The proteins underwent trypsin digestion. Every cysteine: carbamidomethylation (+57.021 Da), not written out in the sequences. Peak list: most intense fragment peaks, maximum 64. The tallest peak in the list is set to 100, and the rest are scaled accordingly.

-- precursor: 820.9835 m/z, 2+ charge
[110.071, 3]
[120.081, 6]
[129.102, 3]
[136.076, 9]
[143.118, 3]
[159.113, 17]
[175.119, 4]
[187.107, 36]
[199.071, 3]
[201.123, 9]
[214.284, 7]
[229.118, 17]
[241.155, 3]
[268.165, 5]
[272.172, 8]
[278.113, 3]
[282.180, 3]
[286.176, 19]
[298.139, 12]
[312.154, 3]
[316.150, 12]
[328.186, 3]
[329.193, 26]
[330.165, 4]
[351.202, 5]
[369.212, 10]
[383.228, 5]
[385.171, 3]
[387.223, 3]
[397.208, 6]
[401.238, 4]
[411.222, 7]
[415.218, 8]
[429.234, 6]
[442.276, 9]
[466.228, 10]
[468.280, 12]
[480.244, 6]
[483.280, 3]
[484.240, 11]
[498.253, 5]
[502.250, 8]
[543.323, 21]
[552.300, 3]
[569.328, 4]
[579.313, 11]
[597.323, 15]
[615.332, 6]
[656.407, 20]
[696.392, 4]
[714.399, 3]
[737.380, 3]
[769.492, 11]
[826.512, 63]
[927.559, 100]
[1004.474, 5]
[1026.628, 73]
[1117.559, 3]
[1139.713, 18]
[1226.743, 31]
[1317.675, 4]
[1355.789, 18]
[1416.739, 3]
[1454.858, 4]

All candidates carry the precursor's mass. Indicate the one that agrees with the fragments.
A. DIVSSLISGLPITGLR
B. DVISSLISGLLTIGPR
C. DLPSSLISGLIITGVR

Answer: B (DVISSLISGLLTIGPR). Looking at matched b and y ions, we get 12 for A, 15 for B and 2 for C.

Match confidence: 0.98
Fragment assignments: 175.119 = y1, 187.107 = a2, 201.123 = internal-IS, 268.165 = internal-IGP, 272.172 = y2, 328.186 = b3, 329.193 = y3, 369.212 = internal-TIGP, 387.223 = a4, 397.208 = b4-H2O, 401.238 = internal-ISSL, 415.218 = b4, 442.276 = y4, 484.240 = b5-H2O, 502.250 = b5, 543.323 = y5, 597.323 = b6-H2O, 615.332 = b6, 656.407 = y6, 769.492 = y7, 826.512 = y8, 1026.628 = y10, 1139.713 = y11, 1226.743 = y12